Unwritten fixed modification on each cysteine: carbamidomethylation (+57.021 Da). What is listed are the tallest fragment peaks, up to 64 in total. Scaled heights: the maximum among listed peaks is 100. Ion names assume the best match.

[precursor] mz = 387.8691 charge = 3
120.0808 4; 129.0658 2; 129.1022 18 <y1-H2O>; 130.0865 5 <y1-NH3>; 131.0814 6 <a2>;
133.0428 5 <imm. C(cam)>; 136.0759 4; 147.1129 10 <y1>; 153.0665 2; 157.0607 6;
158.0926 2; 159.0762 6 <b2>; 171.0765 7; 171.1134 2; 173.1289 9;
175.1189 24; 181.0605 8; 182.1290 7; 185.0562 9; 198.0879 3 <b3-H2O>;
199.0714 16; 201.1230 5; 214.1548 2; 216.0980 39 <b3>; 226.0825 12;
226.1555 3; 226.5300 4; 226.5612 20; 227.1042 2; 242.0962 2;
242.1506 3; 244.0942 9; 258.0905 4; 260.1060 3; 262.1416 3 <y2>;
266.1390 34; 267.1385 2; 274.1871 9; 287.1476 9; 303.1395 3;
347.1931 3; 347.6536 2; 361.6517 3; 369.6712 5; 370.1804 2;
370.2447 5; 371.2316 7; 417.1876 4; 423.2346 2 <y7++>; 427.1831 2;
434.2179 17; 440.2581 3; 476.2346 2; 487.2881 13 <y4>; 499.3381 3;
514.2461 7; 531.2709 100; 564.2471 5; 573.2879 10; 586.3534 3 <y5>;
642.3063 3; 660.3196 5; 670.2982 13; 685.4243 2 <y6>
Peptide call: ASGTCVVPKDK
Confidence: 99%
Mods: only the fixed ones
Elemental formula: C48H84N14O17S
Theoretical neutral mass: 1160.5860 Da
Mass error: -0.4 ppm
Explained intensity: 21%
Bonds covered: 8 of 10
Source protein: Acyl-CoA hydrolase (Ferpe_0538, H9UAY3)
Protein positions: 122-132
Stretches of unproven order: A1-S2, P8-K9

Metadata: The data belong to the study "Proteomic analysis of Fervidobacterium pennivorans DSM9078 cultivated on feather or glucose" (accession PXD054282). The sample was obtained from Fervidobacterium pennivorans DSM 9078. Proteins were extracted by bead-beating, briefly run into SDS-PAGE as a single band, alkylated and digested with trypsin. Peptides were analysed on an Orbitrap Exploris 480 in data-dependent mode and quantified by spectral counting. Conditions of this sample: strain: DSM 9078; genome: CP003260. The sample was digested using trypsin. Source instrument: Orbitrap Exploris 480.